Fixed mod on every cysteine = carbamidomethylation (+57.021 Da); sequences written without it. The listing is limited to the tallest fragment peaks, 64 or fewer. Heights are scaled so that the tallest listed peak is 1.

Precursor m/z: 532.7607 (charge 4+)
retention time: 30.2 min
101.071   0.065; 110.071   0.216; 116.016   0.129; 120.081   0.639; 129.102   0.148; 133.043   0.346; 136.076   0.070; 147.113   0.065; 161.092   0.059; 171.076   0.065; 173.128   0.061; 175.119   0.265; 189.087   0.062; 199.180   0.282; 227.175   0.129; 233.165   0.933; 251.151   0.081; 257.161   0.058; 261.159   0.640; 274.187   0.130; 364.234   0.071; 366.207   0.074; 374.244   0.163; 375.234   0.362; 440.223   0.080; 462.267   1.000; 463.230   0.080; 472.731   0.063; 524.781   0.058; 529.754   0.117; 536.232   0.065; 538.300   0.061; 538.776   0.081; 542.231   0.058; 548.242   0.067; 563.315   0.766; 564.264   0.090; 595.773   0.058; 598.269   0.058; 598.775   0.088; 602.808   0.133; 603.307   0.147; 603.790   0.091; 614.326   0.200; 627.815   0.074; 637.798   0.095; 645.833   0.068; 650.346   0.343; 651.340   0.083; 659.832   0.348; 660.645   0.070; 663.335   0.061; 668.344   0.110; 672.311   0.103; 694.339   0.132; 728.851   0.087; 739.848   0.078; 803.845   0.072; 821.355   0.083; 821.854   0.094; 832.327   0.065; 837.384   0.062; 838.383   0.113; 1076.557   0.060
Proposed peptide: LFILHADHEQNCSTSTVR (0.99)
Intensity explained: 73%; Bonds covered: 12 of 17; Organism: Streptomyces albidoflavus; Observed mass: 2127.014 Da; Order not shown by the fragments: L1-F2, H5-E9
Peak annotations:
mz,ion
101.071,imm Q
110.071,imm H
120.081,imm F
133.043,imm C(cam)
161.092,internal-ST-CO
171.076,internal-ST-H2O
175.119,y1
189.087,internal-ST
199.180,internal-IL-CO
227.175,internal-IL
233.165,a2
251.151,internal-LH
257.161,y2-NH3
261.159,b2
274.187,y2
364.234,internal-ILH
374.244,b3
375.234,y3
440.223,b11^3+
462.267,y4
538.776,b9^2+
563.315,y5
602.808,b10^2+
603.307,b10^2+ isotope
650.346,y6
659.832,b11^2+
739.848,b12^2+
821.355,y14^2+
821.854,y14^2+ isotope
1076.557,b9

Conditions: Peptides were produced with trypsin as the protease. These are HCD spectra acquired on Orbitrap Exploris 480.